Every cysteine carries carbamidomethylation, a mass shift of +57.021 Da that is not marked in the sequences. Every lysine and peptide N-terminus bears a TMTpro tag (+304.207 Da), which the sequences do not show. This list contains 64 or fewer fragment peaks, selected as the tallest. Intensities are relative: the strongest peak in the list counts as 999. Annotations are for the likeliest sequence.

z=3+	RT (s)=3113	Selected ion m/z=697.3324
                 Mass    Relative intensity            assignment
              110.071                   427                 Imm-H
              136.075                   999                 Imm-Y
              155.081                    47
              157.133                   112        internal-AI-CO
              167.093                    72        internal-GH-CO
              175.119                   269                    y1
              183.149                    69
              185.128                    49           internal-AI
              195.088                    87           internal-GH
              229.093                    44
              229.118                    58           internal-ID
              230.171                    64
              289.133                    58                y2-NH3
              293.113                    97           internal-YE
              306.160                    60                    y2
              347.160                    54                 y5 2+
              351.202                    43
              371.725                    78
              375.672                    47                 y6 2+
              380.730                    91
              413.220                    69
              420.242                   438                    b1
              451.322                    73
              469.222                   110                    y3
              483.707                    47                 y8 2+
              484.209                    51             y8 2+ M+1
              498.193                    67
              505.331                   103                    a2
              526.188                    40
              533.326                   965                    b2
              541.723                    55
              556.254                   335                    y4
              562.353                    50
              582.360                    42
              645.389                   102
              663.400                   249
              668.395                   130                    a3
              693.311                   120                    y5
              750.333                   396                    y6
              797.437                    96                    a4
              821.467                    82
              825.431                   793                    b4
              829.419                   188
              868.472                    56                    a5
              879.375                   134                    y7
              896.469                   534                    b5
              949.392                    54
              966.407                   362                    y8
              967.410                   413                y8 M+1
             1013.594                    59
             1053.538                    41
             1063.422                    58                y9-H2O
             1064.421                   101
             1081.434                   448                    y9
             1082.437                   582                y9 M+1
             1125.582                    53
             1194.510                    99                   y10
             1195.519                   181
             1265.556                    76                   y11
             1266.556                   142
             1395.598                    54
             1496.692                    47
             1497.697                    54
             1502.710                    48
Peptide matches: {"DLYEAIDSEGHSYMR": "near certain, 99%"}
Modified residues: only the fixed ones
Calculated mass: 2088.9747 Da
Intensity explained: 79%
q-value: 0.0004
Taxon: Homo sapiens
Measured neutral mass: 2088.975 Da
Order taken from the database: Y3-E4

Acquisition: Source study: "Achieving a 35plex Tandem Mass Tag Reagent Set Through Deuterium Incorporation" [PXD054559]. Organism(s): Homo sapiens. The sample: material: cells. Enzyme used for proteolysis: trypsin. Fragmentation | HCD.